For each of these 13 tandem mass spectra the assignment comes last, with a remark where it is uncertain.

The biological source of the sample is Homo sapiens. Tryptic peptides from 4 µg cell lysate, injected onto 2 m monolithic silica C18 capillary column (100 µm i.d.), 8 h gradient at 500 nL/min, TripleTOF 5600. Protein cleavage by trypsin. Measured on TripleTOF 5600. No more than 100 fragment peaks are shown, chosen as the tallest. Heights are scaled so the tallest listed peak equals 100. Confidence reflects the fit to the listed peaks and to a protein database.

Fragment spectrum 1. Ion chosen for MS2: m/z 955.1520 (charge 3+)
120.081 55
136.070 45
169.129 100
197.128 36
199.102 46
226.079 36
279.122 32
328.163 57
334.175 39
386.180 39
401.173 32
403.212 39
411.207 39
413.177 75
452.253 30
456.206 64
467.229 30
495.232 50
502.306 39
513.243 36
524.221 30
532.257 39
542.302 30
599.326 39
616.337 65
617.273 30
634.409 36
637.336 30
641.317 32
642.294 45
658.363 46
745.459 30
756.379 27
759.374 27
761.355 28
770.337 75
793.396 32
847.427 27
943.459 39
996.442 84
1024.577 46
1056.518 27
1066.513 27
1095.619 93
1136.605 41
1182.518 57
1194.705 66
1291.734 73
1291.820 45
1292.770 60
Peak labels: 197.128 [y3 2+] | 1024.577 [y8] | 1095.619 [y9] | 1194.705 [y10] | 1291.734 [y11] | 770.337 [b7] | 996.442 [b9] | 1182.518 [b10] | 334.175 [internal-VAY] | 658.363 [internal-PVAYVQ] | 120.081 [imm F]
Top hit: QGEPTEQPEWYVGAPVAYVQQIFVK
Confidence in the match: 90%
Not ruled out: -

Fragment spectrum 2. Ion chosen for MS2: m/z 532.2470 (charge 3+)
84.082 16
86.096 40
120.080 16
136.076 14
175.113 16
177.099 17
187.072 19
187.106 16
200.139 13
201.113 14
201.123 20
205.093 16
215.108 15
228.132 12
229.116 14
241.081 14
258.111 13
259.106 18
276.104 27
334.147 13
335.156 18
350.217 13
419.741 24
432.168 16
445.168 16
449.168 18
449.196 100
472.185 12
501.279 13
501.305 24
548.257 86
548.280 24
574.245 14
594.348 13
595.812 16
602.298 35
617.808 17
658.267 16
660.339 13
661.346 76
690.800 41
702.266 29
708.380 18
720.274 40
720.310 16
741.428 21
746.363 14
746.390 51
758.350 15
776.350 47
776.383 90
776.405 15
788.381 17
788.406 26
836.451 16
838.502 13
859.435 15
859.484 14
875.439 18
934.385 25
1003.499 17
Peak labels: 449.196 [y3] | 548.257 [y4] | 661.346 [y5] | 776.383 [y6] | 875.439 [y7] | 720.274 [b6] | 934.385 [b8] | 432.168 [y3-NH3] | 758.350 [y6-H2O] | 259.106 [b2-H2O] | 445.168 [b4-H2O] | 702.266 [b6-H2O] | 86.096 [imm L/I] | 120.080 [imm F]
Top hit: EFGEQEVDLVNC[+57.0215]R
Confidence in the match: 90%
Not ruled out: -

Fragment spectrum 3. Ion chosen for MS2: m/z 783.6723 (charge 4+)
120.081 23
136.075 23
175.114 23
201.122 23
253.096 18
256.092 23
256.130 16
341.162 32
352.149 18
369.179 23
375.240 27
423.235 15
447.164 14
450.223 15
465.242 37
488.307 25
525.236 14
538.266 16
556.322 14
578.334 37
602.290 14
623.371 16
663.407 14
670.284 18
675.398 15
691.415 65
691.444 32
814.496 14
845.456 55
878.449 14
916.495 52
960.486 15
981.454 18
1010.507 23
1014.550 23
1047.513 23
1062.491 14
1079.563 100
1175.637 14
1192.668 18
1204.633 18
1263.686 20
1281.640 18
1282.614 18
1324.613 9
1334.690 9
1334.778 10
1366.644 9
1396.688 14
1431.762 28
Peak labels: 375.240 [y3] | 845.456 [y7] | 423.235 [y7 2+] | 916.495 [y8] | 1079.563 [y9] | 1263.686 [y11] | 1334.690 [y12] | 1431.762 [y13] | 465.242 [b4] | 578.334 [b5] | 691.415 [b6] | 1014.550 [b9] | 1175.637 [y10-NH3] | 253.096 [internal-HD] | 136.075 [imm Y]
Top hit: LVHDLLPPEVC[+57.0215]SLLNPAAIYANNEISLR
Confidence in the match: 90%
Not ruled out: -

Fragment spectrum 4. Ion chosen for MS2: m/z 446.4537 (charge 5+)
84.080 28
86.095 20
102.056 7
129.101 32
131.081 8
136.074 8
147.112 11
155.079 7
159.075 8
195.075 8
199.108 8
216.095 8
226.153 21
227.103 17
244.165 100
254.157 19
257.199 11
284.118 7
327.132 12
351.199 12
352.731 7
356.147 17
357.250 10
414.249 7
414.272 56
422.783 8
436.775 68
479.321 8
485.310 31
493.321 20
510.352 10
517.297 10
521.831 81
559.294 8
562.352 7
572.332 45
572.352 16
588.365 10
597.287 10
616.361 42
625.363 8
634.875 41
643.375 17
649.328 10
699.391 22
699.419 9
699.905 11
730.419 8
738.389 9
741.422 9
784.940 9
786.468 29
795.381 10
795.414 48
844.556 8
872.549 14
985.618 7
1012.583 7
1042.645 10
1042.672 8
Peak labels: 147.112 [y1] | 244.165 [y2] | 357.250 [y3] | 414.272 [y4] | 485.310 [y5] | 572.332 [y6] | 643.375 [y7] | 730.419 [y8] | 257.199 [b2] | 129.101 [b2 2+] | 510.352 [b4] | 352.731 [b6 2+] | 872.549 [b8] | 436.775 [b8 2+] | 985.618 [b9] | 493.321 [b9 2+] | 1042.645 [b10] | 521.831 [b10 2+] | 634.875 [b12 2+] | 699.391 [b13 2+] | 226.153 [y2-H2O] | 625.363 [y7-H2O] | 741.422 [b14-NH3 2+] | 784.940 [b15-NH3 2+] | 844.556 [a8] | 131.081 [internal-SA-CO] | 159.075 [internal-SA] | 199.108 [internal-PE-CO] | 227.103 [internal-PE] | 356.147 [internal-PEE] | 84.080 [imm K-NH3] | 86.095 [imm L/I] | 102.056 [imm E]
Top hit: KKPRPPPALGPEETSASAGLPK
Confidence in the match: 99%
Not ruled out: -

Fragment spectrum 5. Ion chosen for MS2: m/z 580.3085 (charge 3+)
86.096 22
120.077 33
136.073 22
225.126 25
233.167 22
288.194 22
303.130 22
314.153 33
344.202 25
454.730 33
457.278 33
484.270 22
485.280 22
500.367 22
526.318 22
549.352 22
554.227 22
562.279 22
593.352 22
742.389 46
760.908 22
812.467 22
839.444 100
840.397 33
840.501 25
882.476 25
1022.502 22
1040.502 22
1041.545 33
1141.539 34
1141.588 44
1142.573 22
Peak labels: 742.389 [y6] | 839.444 [y7] | 1040.502 [y9] | 1141.539 [y10] | 225.126 [b2] | 485.280 [b4] | 454.730 [y8-H2O 2+] | 1022.502 [y9-H2O] | 562.279 [y10-H2O 2+] | 882.476 [b8-H2O] | 344.202 [a3] | 86.096 [imm L/I]
Top hit: [-17.0265]-QLFLITNSPFSFVDK
Confidence in the match: 90%
Not ruled out: -

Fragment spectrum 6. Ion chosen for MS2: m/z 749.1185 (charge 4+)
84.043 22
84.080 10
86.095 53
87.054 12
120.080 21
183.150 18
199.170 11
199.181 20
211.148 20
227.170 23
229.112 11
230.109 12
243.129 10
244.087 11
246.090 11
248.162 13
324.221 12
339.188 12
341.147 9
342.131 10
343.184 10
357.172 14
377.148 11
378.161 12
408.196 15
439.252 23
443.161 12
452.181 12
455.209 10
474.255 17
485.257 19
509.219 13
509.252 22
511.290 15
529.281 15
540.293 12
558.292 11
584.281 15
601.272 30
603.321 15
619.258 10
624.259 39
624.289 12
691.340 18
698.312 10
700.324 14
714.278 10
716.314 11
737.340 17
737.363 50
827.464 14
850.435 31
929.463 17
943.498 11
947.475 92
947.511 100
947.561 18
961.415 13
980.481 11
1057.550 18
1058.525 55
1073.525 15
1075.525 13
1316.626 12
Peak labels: 248.162 [y2] | 408.196 [y3] | 624.259 [y5] | 737.340 [y6] | 850.435 [y7] | 947.475 [y8] | 474.255 [y8 2+] | 1075.525 [y9] | 485.257 [b4] | 827.464 [b7] | 1073.525 [b9] | 1316.626 [b11] | 929.463 [y8-H2O] | 1057.550 [y9-H2O] | 1058.525 [y9-NH3] | 529.281 [y9-H2O 2+] | 199.181 [a2] | 246.090 [internal-MN] | 377.148 [internal-FDN] | 84.043 [imm E-H2O] | 84.080 [imm K-NH3] | 86.095 [imm L/I] | 87.054 [imm N] | 120.080 [imm F]
Top hit: LLEETQLDMNEFDNLLQPIIDTC[+57.0215]TK
Confidence in the match: 90%
Not ruled out: -

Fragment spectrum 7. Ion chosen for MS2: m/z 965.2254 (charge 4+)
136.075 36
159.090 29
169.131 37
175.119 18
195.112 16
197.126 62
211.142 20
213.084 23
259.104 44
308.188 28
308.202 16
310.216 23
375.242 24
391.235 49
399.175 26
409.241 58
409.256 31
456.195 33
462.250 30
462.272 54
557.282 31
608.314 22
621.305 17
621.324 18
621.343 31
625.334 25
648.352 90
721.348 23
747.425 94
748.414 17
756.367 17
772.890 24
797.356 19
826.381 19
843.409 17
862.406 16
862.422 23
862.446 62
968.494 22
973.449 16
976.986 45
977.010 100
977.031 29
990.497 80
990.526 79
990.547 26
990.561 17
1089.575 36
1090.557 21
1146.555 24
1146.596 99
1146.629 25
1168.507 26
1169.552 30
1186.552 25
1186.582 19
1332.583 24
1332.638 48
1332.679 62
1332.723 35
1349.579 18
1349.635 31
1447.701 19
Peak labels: 175.119 [y1] | 375.242 [y3] | 462.272 [y4] | 648.352 [y5] | 747.425 [y6] | 862.446 [y7] | 990.497 [y8] | 1089.575 [y9] | 1146.596 [y10] | 1332.679 [y11] | 1447.701 [y12] | 772.890 [y13 2+] | 976.986 [y17 2+] | 259.104 [b3] | 625.334 [b7] | 756.367 [b8] | 843.409 [b9] | 1186.552 [b13] | 1349.635 [b14] | 968.494 [y17-NH3 2+] | 608.314 [b7-NH3] | 826.381 [b9-NH3] | 1169.552 [b13-NH3] | 1332.583 [b14-NH3] | 310.216 [internal-PVI] | 557.282 [internal-PVISC[+57.0215]] | 621.324 [internal-PPLTPD] | 136.075 [imm Y] | 159.090 [imm W]
Top hit: SNGLGPVMSGNTAYPVISC[+57.0215]PPLTPDWGVQDVWSSLR
Confidence in the match: 99%
Not ruled out: -

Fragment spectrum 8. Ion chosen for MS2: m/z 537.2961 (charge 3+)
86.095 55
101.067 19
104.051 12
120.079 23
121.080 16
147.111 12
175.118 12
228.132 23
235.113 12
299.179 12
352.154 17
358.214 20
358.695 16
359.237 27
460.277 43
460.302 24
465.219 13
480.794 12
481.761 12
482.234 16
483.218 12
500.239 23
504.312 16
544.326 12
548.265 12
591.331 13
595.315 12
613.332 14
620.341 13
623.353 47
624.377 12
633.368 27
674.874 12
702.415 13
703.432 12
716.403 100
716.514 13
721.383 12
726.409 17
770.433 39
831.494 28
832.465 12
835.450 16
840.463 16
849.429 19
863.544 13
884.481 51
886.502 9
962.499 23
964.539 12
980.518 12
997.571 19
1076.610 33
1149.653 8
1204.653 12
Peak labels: 175.118 [y1] | 359.237 [y3] | 623.353 [y5] | 770.433 [y6] | 500.239 [b5] | 613.332 [b6] | 726.409 [b7] | 840.463 [b8] | 980.518 [y8-NH3] | 1149.653 [y10-H2O] | 482.234 [b5-H2O] | 483.218 [b5-NH3] | 595.315 [b6-H2O] | 86.095 [imm L/I] | 120.079 [imm F]
Top hit: NTVQGIINFYTALR
Confidence in the match: 99%
Not ruled out: -

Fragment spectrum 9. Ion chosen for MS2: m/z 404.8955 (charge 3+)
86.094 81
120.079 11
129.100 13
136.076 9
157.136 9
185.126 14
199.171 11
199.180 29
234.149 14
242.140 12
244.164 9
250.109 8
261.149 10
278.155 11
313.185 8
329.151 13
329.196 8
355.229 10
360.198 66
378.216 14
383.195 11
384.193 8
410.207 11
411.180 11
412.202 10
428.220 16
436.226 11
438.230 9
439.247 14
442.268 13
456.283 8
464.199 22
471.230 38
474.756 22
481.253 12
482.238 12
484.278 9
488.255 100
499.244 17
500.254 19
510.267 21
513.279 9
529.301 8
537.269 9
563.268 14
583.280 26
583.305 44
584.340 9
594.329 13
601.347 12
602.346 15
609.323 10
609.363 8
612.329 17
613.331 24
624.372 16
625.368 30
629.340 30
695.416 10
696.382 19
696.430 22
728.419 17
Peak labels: 360.198 [y3] | 488.255 [y4] | 601.347 [y5] | 329.151 [b3] | 428.220 [b4] | 499.244 [b5] | 612.329 [b6] | 471.230 [y4-NH3] | 410.207 [b4-H2O] | 411.180 [b4-NH3] | 594.329 [b6-H2O] | 584.340 [a6] | 86.094 [imm L/I]
Top hit: QEAVALLQGQR
Confidence in the match: 99%
Not ruled out: -

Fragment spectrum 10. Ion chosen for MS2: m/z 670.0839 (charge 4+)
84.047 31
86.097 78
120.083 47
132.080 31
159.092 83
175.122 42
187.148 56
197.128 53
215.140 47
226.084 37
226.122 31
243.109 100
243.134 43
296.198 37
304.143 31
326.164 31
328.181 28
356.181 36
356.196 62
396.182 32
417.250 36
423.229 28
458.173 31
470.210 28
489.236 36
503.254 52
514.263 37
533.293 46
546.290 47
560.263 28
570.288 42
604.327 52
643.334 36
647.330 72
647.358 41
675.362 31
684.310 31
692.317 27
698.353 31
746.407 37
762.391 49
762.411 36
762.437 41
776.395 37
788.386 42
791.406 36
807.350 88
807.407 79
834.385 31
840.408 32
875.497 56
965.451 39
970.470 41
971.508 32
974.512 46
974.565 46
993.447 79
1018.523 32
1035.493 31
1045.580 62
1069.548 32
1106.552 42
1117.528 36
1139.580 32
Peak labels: 175.122 [y1] | 417.250 [y3] | 546.290 [y4] | 647.330 [y5] | 807.350 [y6] | 993.447 [y7] | 1106.552 [y8] | 243.109 [b2] | 356.196 [b3] | 503.254 [b4] | 226.084 [b2-NH3] | 296.198 [internal-PVV] | 86.097 [imm L/I] | 120.083 [imm F] | 159.092 [imm W]
Top hit: NQLFPVVMNGKEDVLWC[+57.0215]TELER
Confidence in the match: 90%
Not ruled out: -

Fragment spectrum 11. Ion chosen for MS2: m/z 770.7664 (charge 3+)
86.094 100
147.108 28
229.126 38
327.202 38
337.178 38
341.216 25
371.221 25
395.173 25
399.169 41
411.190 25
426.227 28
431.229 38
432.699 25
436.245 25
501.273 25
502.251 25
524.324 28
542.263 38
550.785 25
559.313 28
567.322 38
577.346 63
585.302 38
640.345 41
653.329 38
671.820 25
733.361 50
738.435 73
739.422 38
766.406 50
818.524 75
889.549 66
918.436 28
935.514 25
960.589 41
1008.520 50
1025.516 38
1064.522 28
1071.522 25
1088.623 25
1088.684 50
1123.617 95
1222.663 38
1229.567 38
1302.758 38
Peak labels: 818.524 [y7] | 889.549 [y8] | 960.589 [y9] | 1302.758 [y12] | 653.329 [b6] | 766.406 [b7] | 1222.663 [b11] | 559.313 [y5-H2O] | 431.229 [internal-PFSV] | 86.094 [imm L/I]
Top hit: RPEAAQLLEDVQAALKPFSVK
Confidence in the match: 90%
Not ruled out: -

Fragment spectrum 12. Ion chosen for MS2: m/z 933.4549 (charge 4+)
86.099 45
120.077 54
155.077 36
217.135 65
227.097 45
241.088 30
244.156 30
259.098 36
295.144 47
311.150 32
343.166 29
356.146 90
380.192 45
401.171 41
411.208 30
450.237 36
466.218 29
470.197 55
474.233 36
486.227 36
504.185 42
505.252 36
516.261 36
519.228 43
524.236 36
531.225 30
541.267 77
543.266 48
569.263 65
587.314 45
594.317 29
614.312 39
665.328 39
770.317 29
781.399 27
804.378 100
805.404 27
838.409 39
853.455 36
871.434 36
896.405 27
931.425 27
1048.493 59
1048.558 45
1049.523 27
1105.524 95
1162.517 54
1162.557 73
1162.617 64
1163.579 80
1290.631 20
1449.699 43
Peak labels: 474.233 [y4] | 804.378 [y7] | 1105.524 [y10] | 1162.557 [y11] | 1449.699 [y14] | 519.228 [b6] | 1048.493 [b11] | 343.166 [y3-NH3] | 614.312 [b7-H2O] | 356.146 [internal-PEE] | 401.171 [internal-DGVE] | 569.263 [internal-PEENV] | 86.099 [imm L/I]
Top hit: ASATGMIIMDGVEVPEENVLPGASSLGGPFGC[+57.0215]LNNAR
Confidence in the match: 60%
Not ruled out: none of these (prob. 40%)

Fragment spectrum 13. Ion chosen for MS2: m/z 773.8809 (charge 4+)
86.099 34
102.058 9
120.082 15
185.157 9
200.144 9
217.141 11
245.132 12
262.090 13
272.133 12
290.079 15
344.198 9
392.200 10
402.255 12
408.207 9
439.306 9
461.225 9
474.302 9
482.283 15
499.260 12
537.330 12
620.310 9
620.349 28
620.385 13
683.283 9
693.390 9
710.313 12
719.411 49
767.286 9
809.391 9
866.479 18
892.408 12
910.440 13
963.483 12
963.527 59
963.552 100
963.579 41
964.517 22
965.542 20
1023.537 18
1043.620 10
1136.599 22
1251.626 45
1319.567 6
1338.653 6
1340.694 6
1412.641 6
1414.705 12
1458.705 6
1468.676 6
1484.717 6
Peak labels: 402.255 [y3] | 620.349 [y5] | 719.411 [y6] | 866.479 [y7] | 963.552 [y8] | 482.283 [y8 2+] | 809.391 [b8] | 910.440 [b9] | 1023.537 [b10] | 1136.599 [b11] | 1251.626 [b12] | 1414.705 [b13] | 272.133 [y2-NH3] | 892.408 [b9-H2O] | 200.144 [a3] | 245.132 [internal-PF] | 344.198 [internal-PFV] | 86.099 [imm L/I] | 120.082 [imm F]
Top hit: GGLDDTLHTIIDYAC[+57.0215]EQNIPFVFALNR
Confidence in the match: 90%
Not ruled out: -